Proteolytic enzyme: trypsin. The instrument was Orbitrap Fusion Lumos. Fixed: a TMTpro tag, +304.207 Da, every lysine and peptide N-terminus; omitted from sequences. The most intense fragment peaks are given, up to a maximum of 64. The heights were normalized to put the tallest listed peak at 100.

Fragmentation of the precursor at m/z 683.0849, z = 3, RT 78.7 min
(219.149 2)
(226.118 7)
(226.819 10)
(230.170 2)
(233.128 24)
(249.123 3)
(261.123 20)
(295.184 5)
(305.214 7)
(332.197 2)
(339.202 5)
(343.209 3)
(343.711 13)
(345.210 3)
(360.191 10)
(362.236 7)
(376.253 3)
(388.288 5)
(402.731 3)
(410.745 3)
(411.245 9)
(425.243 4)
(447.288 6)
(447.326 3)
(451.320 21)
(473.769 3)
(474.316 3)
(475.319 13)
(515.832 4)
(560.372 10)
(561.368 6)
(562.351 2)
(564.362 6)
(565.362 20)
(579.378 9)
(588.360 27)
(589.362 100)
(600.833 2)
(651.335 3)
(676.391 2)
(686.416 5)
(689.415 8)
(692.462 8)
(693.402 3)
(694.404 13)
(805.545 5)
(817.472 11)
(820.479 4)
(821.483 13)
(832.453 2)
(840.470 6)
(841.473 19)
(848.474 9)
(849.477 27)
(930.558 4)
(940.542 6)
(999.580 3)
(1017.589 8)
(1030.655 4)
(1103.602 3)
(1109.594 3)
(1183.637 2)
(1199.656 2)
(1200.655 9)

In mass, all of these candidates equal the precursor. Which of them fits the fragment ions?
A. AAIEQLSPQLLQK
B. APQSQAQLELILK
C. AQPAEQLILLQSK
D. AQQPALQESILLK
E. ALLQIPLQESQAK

Pick A, AAIEQLSPQLLQK. The counts of b and y ions that match are 13 for A, 2 for B, 2 for C, 2 for D and 2 for E.

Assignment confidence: very strong
Annotated peaks:
305.214 intact tag
376.253 b1
447.288 b2
451.320 y1
515.832 y6++
560.372 b3
561.368 y2-H2O
562.351 y2-NH3
579.378 y2
689.415 b4
692.462 y3
805.545 y4
817.472 b5
930.558 b6
999.580 b7-H2O
1017.589 b7
1030.655 y6
Probably mixed in: GINPYPYVFENK [z=3] - b2 475.319, y2 565.362, b3 589.362, b4 686.416, y3 694.404, y4 841.473, b5 849.477, y5 940.542, y6 1103.602, b7 1109.594, y7 1200.655